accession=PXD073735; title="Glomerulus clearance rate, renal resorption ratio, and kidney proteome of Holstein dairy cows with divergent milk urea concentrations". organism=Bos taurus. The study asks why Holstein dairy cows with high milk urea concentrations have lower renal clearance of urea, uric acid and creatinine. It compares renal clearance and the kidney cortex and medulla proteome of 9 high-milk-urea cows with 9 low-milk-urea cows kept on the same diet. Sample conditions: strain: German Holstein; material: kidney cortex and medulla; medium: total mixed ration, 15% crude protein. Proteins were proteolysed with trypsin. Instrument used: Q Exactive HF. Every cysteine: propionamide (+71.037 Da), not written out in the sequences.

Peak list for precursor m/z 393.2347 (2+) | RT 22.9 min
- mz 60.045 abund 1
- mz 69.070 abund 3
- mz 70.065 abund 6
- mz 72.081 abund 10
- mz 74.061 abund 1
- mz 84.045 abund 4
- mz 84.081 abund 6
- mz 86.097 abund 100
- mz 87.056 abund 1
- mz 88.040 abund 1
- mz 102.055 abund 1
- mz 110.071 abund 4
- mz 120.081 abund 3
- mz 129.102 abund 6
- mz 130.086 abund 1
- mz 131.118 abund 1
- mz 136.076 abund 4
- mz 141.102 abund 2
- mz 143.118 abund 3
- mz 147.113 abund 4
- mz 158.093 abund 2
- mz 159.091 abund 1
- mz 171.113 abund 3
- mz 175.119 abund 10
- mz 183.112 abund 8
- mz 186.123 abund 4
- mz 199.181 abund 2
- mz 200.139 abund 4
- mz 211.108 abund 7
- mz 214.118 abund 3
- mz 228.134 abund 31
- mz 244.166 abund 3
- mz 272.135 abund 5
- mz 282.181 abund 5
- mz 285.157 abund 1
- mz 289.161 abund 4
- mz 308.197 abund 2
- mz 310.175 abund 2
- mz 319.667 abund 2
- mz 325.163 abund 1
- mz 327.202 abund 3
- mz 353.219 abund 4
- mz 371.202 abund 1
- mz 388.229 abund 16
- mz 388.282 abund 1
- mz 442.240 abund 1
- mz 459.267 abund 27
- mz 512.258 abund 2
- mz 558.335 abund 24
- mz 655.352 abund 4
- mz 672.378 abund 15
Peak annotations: 175.119 y1 +R, 289.161 y2 +N, 388.229 y3 +V, 459.267 y4 +A, 558.335 y5 +V, 672.378 y6 +N, 228.134 b2 +IN, 327.202 b3 +V, 158.093 y1-NH3, 272.135 y2-NH3, 371.202 y3-NH3, 442.240 y4-NH3, 655.352 y6-NH3, 211.108 b2-NH3, 310.175 b3-NH3, 200.139 a2, 143.118 int. VA-CO, 171.113 int. VA, 186.123 int. NV-CO, 214.118 int. NV, 285.157 int. NVA, 72.081 imm V, 86.097 imm L/I, 87.056 imm N
Peptide candidates:
1. INVAVNR (confidence 99%)
Theoretical neutral mass: 784.4555 Da; Explained intensity: 77%; Bond coverage: 6 of 6; Source protein: Pyridine nucleotide-disulfide oxidoreductase domain-containing protein 2 (PYROXD2, Q3MHH6); Position in protein: 377-383; Neutral mass: 784.455 Da